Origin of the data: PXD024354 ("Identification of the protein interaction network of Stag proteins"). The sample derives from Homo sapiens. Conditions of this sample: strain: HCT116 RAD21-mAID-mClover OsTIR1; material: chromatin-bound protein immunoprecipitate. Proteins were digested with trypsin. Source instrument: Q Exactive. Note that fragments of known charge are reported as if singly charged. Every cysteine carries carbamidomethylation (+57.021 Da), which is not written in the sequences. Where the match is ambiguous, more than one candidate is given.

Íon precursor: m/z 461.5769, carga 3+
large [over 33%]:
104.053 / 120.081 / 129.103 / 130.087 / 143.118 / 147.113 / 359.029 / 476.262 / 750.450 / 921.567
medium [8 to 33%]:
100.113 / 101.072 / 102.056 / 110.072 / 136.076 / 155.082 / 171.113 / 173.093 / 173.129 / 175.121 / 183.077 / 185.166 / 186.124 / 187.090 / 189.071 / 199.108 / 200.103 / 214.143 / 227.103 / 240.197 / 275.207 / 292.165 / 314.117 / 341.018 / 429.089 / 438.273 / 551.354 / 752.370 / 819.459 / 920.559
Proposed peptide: EAMMGLAQLYKK
Posterior probability: 0.50
Runners-up: EAMMGLAQIYKK, 0.50
I/L variants: identical fragment masses.
Precursor neutral mass: 1381.709 Da
Peaks accounted for, taking the likeliest candidate:
m/z 101.072: Q immonium
m/z 102.056: a1
m/z 104.053: M immonium
m/z 129.103: y1-H2O
m/z 130.087: y1-NH3
m/z 136.076: Y immonium
m/z 147.113: y1
m/z 173.093: a2
m/z 183.077: b2-H2O
m/z 275.207: y2
m/z 314.117: b3-H2O
m/z 438.273: y3
m/z 551.354: y4
m/z 750.450: y6
m/z 920.559: y8